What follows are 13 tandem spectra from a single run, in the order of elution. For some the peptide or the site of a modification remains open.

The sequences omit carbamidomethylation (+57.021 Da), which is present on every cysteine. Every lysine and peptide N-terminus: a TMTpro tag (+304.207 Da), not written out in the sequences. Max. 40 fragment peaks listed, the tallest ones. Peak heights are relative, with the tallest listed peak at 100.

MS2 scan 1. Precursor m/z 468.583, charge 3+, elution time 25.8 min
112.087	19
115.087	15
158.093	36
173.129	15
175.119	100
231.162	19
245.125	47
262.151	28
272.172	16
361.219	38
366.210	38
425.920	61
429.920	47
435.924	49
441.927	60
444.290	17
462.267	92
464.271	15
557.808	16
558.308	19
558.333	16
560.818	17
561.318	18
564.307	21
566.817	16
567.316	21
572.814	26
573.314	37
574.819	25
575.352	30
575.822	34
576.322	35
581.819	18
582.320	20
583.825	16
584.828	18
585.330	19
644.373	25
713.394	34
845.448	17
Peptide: RNSS(ph)ITVSR
Chance of being right: 75%
Competing matches: RNS(ph)SITVSR - 20%
From protein: Pre-mRNA splicing factor, putative (PF3D7_0311100, O77355)
Ions assigned (first sequence):
* 175.12 = y_1
* 462.27 = y_4
* 435.92 = precursor-H3PO4 3+
* 245.13 = y_2-NH3
* 366.21 = b_4-H3PO4 2+
* 361.22 = y_3
* 158.09 = y_1-NH3
* 262.15 = y_2
* 231.16 = b_1 2+
* 112.09 = imm. R-NH3
* 845.45 = y_8-H3PO4
* 558.33 = b_2-NH3

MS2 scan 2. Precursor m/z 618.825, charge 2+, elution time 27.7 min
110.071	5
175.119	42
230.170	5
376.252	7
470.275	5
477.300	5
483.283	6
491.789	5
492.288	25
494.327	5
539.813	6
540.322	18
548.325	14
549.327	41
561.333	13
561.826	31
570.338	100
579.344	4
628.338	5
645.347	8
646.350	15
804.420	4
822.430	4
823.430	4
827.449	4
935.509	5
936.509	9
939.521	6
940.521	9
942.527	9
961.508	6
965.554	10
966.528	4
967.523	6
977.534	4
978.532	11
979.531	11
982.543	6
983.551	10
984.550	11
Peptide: ATS(ph)YVRR
Chance of being right: 70%
Competing matches: ATSY(ph)VRR - 20%
From protein: Cation/H+ antiporter (PF3D7_0603500, C6KSN3)
Ions assigned (first sequence):
* 175.12 = y_1
* 376.25 = b_1
* 477.30 = b_2

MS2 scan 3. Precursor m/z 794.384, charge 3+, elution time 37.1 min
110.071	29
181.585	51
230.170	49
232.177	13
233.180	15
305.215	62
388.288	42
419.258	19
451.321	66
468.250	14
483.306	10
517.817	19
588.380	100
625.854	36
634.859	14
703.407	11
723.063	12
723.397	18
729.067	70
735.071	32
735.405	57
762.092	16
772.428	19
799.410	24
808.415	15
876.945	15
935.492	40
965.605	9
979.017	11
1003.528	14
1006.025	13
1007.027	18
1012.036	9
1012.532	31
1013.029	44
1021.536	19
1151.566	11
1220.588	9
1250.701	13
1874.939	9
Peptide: NKNS(ph)TDYS(ph)DHK
Chance of being right: 99%
Matched intensity: 43%
Cleavages seen: 5 of 10
From protein: Major facilitator superfamily-related transporter, putative (PF3D7_0614300, C6KSY4)
Ions assigned:
* 588.38 = y_2
* 451.32 = y_1
* 305.22 = cleaved tag
* 935.49 = y_5-H3PO4
* 625.85 = b_6-H3PO4 2+
* 110.07 = imm. H
* 772.43 = y_4-H3PO4
* 517.82 = b_4-H3PO4 2+
* 419.26 = b_1
* 468.25 = y_5-H3PO4 2+
* 1250.70 = b_6-H3PO4
* 1151.57 = y_7-H3PO4
* 703.41 = y_3
* 483.31 = b_3 2+
* 965.61 = b_3

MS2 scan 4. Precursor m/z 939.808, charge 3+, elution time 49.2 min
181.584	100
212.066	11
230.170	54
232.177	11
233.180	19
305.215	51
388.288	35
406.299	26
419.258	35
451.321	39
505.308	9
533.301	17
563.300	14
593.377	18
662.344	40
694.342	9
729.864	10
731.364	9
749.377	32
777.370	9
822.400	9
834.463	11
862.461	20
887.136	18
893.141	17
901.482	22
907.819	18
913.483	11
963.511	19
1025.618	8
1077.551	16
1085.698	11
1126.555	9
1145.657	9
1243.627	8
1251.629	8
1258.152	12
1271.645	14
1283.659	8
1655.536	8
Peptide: NNESLTNTS(ph)GDDTSNKK
Chance of being right: 70%
Competing matches: NNESLTNT(ph)SGDDTSNKK - 20%
From protein: Ribonuclease, putative (PF3D7_0615400, C6KSZ5)
Ions assigned (first sequence):
* 305.22 = cleaved tag
* 662.34 = b_3
* 451.32 = y_1
* 419.26 = b_1
* 749.38 = b_4
* 862.46 = b_5
* 963.51 = b_6
* 593.38 = y_5 2+
* 533.30 = b_2
* 1077.55 = b_7
* 834.46 = a_5
* 731.36 = b_4-H2O
* 505.31 = a_2

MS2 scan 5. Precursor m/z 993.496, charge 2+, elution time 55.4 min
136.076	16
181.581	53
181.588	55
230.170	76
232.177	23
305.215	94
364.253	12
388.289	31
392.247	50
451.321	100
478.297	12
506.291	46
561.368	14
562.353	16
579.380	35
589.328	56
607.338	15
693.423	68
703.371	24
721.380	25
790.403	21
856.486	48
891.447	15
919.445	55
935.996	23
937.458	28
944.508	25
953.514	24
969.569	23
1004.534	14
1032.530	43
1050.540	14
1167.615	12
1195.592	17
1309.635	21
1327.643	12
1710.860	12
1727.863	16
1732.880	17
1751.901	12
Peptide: SNTNS(ph)ELYNQK
Chance of being right: 99%
Matched intensity: 66%
Cleavages seen: 9 of 10
From protein: Eukaryotic translation initation factor 4 gamma (PF3D7_1312900, C0H5B1)
Ions assigned:
* 451.32 = y_1
* 305.22 = cleaved tag
* 693.42 = y_3
* 589.33 = b_3-H2O
* 919.45 = b_6-H3PO4
* 392.25 = b_1
* 856.49 = y_4
* 506.29 = b_2
* 1032.53 = b_7-H3PO4
* 579.38 = y_2
* 721.38 = b_4
* 944.51 = precursor-H3PO4 2+
* 703.37 = b_4-H2O
* 969.57 = y_5
* 790.40 = b_5-H3PO4
* 1309.64 = b_9-H3PO4
* 1195.59 = b_8-H3PO4
* 562.35 = y_2-NH3
* 136.08 = imm. Y
* 607.34 = b_3
* 561.37 = y_2-H2O
* 364.25 = a_1
* 478.30 = a_2

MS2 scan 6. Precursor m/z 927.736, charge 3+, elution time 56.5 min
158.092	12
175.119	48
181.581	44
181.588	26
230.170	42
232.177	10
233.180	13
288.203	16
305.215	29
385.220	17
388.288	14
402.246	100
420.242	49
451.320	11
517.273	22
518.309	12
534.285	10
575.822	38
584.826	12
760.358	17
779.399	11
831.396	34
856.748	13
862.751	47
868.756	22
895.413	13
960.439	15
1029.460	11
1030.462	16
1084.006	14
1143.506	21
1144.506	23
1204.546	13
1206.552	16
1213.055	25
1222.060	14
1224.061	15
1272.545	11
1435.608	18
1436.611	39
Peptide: DNKS(ph)DYENS(ph)EANEDNIR
Chance of being right: 99%
Matched intensity: 54%
Cleavages seen: 9 of 16
From protein: DNA-directed RNA polymerases I, II, and III subunit RPABC2, putative (PF3D7_0303300, O77315)
Ions assigned:
* 402.25 = y_3
* 420.24 = b_1
* 175.12 = y_1
* 575.82 = b_5-H3PO4 2+
* 831.40 = y_7
* 305.22 = cleaved tag
* 1144.51 = y_10-H3PO4 13C
* 517.27 = y_4
* 1143.51 = y_10-H3PO4
* 1435.61 = y_12-H3PO4
* 385.22 = y_3-NH3
* 760.36 = y_6
* 288.20 = y_2
* 960.44 = y_8
* 518.31 = b_4-H3PO4 2+
* 158.09 = y_1-NH3
* 1029.46 = y_9-H3PO4
* 1272.55 = y_11-H3PO4
* 534.29 = b_2

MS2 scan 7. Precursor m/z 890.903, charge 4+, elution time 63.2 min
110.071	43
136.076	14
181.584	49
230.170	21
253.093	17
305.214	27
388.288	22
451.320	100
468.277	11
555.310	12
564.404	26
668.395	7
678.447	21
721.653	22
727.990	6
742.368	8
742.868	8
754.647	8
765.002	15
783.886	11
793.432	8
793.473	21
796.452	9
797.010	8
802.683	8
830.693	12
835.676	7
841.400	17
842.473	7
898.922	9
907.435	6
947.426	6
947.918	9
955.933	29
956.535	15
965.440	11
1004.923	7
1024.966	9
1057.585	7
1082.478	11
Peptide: YSLQCERQNT(ph)DNDHDENTYDNIK
Chance of being right: 99%
Matched intensity: 62%
Cleavages seen: 12 of 22
From protein: Uncharacterized protein (PF3D7_0604300, C6KSP1)
Ions assigned:
* 451.32 = y_1
* 110.07 = imm. H
* 955.93 = b_13-H3PO4 2+
* 305.21 = cleaved tag
* 564.40 = y_2
* 793.47 = y_4
* 678.45 = y_3
* 253.09 = int DH
* 841.40 = b_11-H3PO4 2+
* 956.54 = y_5
* 136.08 = imm. Y
* 555.31 = b_2
* 783.89 = b_10-H3PO4 2+
* 468.28 = b_1
* 796.45 = b_4
* 742.87 = b_9 2+ 13C
* 742.37 = b_9 2+
* 668.40 = b_3
* 1004.92 = b_13 2+
* 1057.59 = y_6

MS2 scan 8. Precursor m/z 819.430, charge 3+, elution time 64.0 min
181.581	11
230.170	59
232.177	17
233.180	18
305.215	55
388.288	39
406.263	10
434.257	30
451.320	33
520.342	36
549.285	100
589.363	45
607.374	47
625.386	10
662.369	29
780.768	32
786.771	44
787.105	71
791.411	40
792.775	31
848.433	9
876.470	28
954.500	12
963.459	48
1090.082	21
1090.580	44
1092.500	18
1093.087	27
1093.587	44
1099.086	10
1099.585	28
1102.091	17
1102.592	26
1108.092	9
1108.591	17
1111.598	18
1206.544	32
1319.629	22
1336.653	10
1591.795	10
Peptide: EDIEGDENLKSS(ph)K
Chance of being right: 80%
Competing matches: EDIEGDENLKS(ph)SK - 20%
From protein: CUGBP Elav-like family member 1 (PF3D7_1359400, Q8IDB7)
Ions assigned (first sequence):
* 549.29 = b_2
* 787.11 = precursor-H3PO4 3+ 13C
* 305.22 = cleaved tag
* 963.46 = b_6
* 607.37 = y_3-H3PO4
* 786.77 = precursor-H3PO4 3+
* 791.41 = b_4
* 520.34 = y_2-H3PO4
* 451.32 = y_1
* 1206.54 = b_8
* 434.26 = b_1
* 662.37 = b_3
* 876.47 = b_10 2+
* 1319.63 = b_9
* 1092.50 = b_7
* 954.50 = y_11 2+
* 406.26 = a_1
* 848.43 = b_5

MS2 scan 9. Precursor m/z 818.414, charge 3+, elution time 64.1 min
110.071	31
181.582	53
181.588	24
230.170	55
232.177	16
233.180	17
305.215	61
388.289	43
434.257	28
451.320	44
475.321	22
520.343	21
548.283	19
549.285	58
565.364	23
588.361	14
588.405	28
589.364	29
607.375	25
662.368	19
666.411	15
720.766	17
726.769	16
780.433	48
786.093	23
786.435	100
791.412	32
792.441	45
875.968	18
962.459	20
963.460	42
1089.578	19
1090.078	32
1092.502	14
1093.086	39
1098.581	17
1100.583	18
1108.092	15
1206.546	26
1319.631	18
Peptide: GLLHEGS(ph)LSQEDHTNK
Chance of being right: 60%
Competing matches: GLLHEGSLS(ph)QEDHTNK - 30%
From protein: Uncharacterized protein (PF3D7_1138700, Q8IHX8)
Ions assigned (first sequence):
* 305.22 = cleaved tag
* 451.32 = y_1
* 110.07 = imm. H
* 588.41 = b_3
* 565.36 = y_2
* 475.32 = b_2
* 666.41 = y_3

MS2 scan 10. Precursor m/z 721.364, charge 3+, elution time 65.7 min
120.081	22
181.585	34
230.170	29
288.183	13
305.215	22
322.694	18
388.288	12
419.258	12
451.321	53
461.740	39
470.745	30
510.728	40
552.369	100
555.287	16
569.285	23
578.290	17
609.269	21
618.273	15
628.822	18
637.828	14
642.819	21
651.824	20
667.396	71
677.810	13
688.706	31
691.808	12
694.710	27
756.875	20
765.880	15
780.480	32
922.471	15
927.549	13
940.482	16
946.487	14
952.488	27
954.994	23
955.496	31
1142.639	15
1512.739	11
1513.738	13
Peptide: NRS(ph)YDSQFIDTK
Chance of being right: 99%
Matched intensity: 64%
Cleavages seen: 8 of 11
From protein: Uncharacterized protein (PF3D7_0820900, Q8IB43)
Ions assigned:
* 552.37 = y_2
* 667.40 = y_3
* 451.32 = y_1
* 510.73 = b_5 2+
* 461.74 = b_5-H3PO4 2+
* 780.48 = y_4
* 688.71 = precursor-H3PO4 3+
* 569.29 = b_7-H3PO4 2+
* 305.22 = cleaved tag
* 120.08 = imm. F
* 609.27 = b_7-H2O 2+
* 642.82 = b_8-H3PO4 2+
* 756.88 = b_10-H3PO4 2+
* 322.69 = b_3-H3PO4 2+
* 922.47 = b_5-H3PO4
* 1142.64 = y_7
* 618.27 = b_7 2+
* 927.55 = y_5
* 1513.74 = b_10-H3PO4 13C
* 288.18 = b_2 2+
* 691.81 = b_8 2+
* 419.26 = b_1
* 1512.74 = b_10-H3PO4

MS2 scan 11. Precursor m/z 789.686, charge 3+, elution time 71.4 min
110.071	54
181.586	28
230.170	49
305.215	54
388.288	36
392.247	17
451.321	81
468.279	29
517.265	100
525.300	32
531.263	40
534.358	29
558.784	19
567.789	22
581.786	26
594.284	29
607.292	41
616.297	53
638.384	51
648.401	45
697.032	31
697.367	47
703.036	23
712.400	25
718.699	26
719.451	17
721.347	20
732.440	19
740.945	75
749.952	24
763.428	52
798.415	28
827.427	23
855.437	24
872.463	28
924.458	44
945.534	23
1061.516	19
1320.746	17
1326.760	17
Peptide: YGLCGS(ph)HTS(ph)IDNM(ox)K
Chance of being right: 90%
Matched intensity: 46%
Cleavages seen: 8 of 13
From protein: Kinesin-13, putative (PF3D7_1245100, Q8I4Y0)
Ions assigned:
* 451.32 = y_1
* 110.07 = imm. H
* 305.22 = cleaved tag
* 763.43 = y_4-CH4SO
* 638.38 = b_3
* 648.40 = y_3-CH4SO
* 924.46 = b_6-H3PO4
* 531.26 = b_7-H3PO4 2+
* 525.30 = b_2
* 468.28 = b_1
* 534.36 = y_2-CH4SO
* 798.42 = b_4
* 581.79 = b_8-H3PO4 2+
* 712.40 = y_3
* 855.44 = b_5
* 827.43 = y_4
* 1061.52 = b_7-H3PO4

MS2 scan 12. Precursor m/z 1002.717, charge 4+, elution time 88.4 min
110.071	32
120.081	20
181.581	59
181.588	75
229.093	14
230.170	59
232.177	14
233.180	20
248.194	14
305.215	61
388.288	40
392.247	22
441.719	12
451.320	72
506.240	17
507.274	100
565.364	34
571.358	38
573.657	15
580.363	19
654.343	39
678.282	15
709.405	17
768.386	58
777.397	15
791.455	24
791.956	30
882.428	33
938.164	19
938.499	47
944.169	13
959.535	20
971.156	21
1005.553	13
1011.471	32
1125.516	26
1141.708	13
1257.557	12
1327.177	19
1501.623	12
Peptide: SDFNNENMDELNVS(ph)PTHT(ph)EIDKEEK
Chance of being right: 80%
Competing matches: SDFNNENMDELNVSPT(ph)HT(ph)EIDKEEK - 10%; SDFNNENMDELNVS(ph)PT(ph)HTEIDKEEK - 5%
From protein: Uncharacterized protein (PF3D7_0825000, C0H4X7)
Ions assigned (first sequence):
* 507.27 = b_2
* 451.32 = y_1
* 305.22 = cleaved tag
* 768.39 = b_4
* 654.34 = b_3
* 571.36 = y_4 2+
* 882.43 = b_5
* 110.07 = imm. H
* 1011.47 = b_6
* 791.96 = y_8-H3PO4 2+ 13C
* 1125.52 = b_7
* 791.46 = y_8-H3PO4 2+
* 392.25 = b_1
* 120.08 = imm. F
* 580.36 = y_2
* 709.41 = y_3
* 229.09 = int NN
* 1141.71 = y_4

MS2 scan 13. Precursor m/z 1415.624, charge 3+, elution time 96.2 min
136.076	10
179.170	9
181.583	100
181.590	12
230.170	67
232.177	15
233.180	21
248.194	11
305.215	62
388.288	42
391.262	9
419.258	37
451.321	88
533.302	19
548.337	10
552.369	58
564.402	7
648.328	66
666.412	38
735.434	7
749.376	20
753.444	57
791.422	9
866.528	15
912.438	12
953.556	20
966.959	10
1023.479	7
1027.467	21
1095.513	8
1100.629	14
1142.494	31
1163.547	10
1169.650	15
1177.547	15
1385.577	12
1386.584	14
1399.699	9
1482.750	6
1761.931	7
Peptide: NNDTYDDQDKDEQYVDT(ph)DDS(ph)FSLSNTK
Chance of being right: 60%
Competing matches: NNDTYDDQDKDEQY(ph)VDTDDS(ph)FSLSNTK - 35%
From protein: Ubiquitin carboxyl-terminal hydrolase 1, putative (PF3D7_0104300, Q8I296)
Ions assigned (first sequence):
* 451.32 = y_1
* 648.33 = b_3
* 305.22 = cleaved tag
* 552.37 = y_2
* 753.44 = y_4
* 666.41 = y_3
* 419.26 = b_1
* 1142.49 = b_7
* 1027.47 = b_6
* 749.38 = b_4
* 953.56 = y_6
* 533.30 = b_2
* 1169.65 = y_8-H3PO4
* 866.53 = y_5
* 1386.58 = b_9 13C
* 1100.63 = y_7
* 912.44 = b_5
* 1385.58 = b_9
* 136.08 = imm. Y
* 966.96 = b_11 2+
* 548.34 = int DK
* 791.42 = int DQDK
* 391.26 = a_1
* 1399.70 = y_10-H3PO4
* 1095.51 = b_13 2+
* 735.43 = y_4-H2O

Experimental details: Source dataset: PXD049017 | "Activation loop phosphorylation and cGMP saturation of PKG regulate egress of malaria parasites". Organism(s): Plasmodium falciparum 3D7. Sample conditions: strain: 3D7; material: schizonts; treatment: compound 2 for 2 h then washout for 15 min; extract: phosphopeptides (SMOAC TiO2 and Fe-NTA), high pH reversed-phase fraction; tmt mix: PKG-GFP control, pkg T695A and pkg T695E lines (rapamycin treated), 3 biological x 2 technical replicates; fraction: 4. Digestion of the proteins employed trypsin. Tandem mass spectra were obtained on Orbitrap Eclipse by means of HCD fragmentation.